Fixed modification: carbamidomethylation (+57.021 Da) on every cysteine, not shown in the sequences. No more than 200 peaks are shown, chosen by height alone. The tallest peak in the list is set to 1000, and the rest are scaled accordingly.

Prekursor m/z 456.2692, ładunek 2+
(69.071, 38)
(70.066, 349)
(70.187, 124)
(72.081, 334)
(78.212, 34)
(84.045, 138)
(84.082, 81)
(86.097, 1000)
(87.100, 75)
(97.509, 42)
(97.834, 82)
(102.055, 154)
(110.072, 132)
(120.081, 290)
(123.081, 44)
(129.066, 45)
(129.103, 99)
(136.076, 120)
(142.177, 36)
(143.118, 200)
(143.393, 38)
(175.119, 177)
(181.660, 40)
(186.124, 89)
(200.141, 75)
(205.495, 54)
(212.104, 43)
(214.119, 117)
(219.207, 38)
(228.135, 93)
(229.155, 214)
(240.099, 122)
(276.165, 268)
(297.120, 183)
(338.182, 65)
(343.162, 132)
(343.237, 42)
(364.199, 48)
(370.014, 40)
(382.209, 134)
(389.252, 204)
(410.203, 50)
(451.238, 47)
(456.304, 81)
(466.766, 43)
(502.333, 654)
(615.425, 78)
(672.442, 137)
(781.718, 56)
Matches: {"[-17.0265]-QQGILITR": "99%"}
Molecular formula: C40H70N12O12
Theoretical neutral mass: 910.5236 Da
Matched intensity: 48%
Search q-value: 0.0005
Neutral mass: 910.524 Da
Order taken from the database: Q1-Q2
Peak annotations: {"86.097": "immonium L/I", "502.333": "y4", "276.165": "y2", "389.252": "y3", "297.120": "b3", "175.119": "y1", "84.045": "a1", "672.442": "y6", "382.209": "a4", "240.099": "b2", "615.425": "y5", "87.100": "immonium L/I M+1", "410.203": "b4", "212.104": "a2"}

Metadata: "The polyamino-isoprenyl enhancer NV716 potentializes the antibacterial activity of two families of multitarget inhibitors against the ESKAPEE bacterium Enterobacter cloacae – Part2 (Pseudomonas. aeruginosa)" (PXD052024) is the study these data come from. This one is from Pseudomonas aeruginosa BWHPSA046. Sample details: strain: PAO1; material: total cell lysate; extract: streptavidin enrichment of desthiobiotin-clicked proteins. The protease used was trypsin. Acquired on Q Exactive Plus. Fragment m/z values are singly charged equivalents where a charge could be assigned, and as recorded otherwise.